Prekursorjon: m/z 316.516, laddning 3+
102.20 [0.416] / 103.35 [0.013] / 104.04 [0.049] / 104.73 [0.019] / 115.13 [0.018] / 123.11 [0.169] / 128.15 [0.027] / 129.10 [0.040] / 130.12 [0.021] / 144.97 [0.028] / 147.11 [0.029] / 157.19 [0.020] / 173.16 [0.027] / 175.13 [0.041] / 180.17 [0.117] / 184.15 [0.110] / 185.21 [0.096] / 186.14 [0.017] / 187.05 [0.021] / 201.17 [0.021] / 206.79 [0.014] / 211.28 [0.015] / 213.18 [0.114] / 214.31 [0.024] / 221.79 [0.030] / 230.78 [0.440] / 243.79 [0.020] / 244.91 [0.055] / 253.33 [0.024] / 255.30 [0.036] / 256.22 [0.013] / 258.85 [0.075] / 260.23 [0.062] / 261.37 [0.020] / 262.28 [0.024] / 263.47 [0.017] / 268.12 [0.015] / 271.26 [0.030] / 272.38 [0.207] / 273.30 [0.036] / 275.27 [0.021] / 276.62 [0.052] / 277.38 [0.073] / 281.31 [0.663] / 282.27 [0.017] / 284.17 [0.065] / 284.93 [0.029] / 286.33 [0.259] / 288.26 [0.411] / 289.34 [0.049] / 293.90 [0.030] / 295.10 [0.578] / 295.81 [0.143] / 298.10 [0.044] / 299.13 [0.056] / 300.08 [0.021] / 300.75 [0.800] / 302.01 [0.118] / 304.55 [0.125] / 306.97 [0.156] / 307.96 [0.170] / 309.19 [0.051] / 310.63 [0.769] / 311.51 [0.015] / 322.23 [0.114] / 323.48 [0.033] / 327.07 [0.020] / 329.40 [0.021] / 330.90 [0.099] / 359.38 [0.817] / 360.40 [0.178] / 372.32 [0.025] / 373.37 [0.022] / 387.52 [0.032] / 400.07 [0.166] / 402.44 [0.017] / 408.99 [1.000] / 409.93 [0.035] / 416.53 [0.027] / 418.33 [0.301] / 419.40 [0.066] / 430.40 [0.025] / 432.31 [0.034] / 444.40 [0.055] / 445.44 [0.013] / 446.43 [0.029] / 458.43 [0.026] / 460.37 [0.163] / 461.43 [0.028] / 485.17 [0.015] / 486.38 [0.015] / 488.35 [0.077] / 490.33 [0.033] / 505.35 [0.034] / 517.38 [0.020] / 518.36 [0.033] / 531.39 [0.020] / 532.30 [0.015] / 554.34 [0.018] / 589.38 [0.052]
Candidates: {"MKEVTALR": "95%"}
Molecular formula: C40H74N12O12S
Calculated monoisotopic mass: 946.5270 Da
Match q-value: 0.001
Observed mass: 946.526 Da
Order taken from the database: E3-V4
Fragment matches: y1 at 175.13; y3++ at 180.17; y4++ at 230.78; b2 at 260.23; b5-H2O++ at 286.33; y2 at 288.26; b5++ at 295.10; parent-H2O+++ at 310.63; b6++ at 330.90; y3 at 359.38; y3 isotope at 360.40; y7++ at 408.99; y4 at 460.37; y4 isotope at 461.43; b4 at 488.35; b5 at 589.38

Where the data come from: Species in the dataset: Bathymodiolus thermophilus and Bathymodiolus azoricus. Conditions of this sample: material: gill tissue. Digest: trypsin. Fragment masses are of low resolution, good to about 0.5 m/z.